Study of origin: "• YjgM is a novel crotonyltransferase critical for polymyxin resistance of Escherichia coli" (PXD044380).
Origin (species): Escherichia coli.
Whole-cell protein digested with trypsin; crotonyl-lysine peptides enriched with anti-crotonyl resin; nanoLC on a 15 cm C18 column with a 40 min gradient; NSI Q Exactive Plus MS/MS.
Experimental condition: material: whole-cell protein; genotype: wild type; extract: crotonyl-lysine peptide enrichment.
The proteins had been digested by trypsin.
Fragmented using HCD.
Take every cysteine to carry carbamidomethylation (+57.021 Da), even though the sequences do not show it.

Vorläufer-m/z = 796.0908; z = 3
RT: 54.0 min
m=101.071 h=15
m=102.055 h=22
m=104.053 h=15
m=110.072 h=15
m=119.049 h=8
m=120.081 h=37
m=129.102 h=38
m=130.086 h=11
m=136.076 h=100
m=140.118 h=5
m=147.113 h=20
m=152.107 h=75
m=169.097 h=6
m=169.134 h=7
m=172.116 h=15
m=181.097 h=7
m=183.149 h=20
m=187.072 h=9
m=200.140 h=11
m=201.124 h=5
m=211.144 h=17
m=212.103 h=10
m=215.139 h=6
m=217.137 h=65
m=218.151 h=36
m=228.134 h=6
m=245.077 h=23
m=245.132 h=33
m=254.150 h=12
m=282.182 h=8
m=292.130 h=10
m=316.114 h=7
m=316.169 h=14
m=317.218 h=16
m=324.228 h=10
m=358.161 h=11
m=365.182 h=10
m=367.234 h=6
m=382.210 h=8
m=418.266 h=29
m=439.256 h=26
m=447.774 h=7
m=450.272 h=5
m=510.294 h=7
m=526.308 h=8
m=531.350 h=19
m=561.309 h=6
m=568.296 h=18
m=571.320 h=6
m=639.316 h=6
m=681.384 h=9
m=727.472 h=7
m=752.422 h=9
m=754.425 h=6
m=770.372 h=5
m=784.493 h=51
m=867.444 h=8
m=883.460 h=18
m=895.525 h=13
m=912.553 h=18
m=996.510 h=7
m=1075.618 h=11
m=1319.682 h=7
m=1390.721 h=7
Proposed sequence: MIAPILDEIADEYQGK(cr)LTVAK [0.99]
Modifications: crotonylation on K16; Intensity explained: 76%; Bonds covered: 15 of 20; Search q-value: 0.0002; Measured neutral mass: 2385.251 Da; Residues the ladder does not order: M1-I2, P4-I5, L6-E8, D11-E12
What each peak is:
* 136.08 = Imm-Y
* 217.14 = a(2)+
* 784.49 = y(7)+
* 129.10 = y(1)-H2O+
* 218.15 = y(2)+
* 245.13 = b(2)+
* 418.27 = y(4)+
* 439.26 = PILD internal
* 245.08 = DE internal
* 102.06 = Imm-E
* 183.15 = PI-CO internal
* 147.11 = y(1)+
* 531.35 = y(5)+
* 912.55 = y(8)+
* 568.30 = PILDE internal
* 883.46 = b(8)+
* 211.14 = PI internal
* 317.22 = y(3)+
* 101.07 = Imm-Q
* 104.05 = Imm-M
* 316.17 = b(3)+
* 895.53 = y(8)-NH3+
* 254.15 = GK(cr) internal
* 200.14 = y(2)-H2O+
* 358.16 = LDE internal
* 130.09 = y(1)-NH3+
* 1075.62 = y(9)+
* 292.13 = YQ internal
* 324.23 = PIL internal
* 187.07 = AD internal
* 681.38 = PILDEI internal
* 282.18 = IAP internal
* 526.31 = b(5)+
* 382.21 = QGK(cr) internal
* 447.77 = y(8)-H2O++
* 727.47 = y(6)+
* 316.11 = ADE internal
* 1319.68 = y(11)+
* 1390.72 = y(12)+
* 215.14 = LT internal
* 367.23 = GK(cr)L internal
* 169.10 = AP internal
* 201.12 = y(2)-NH3+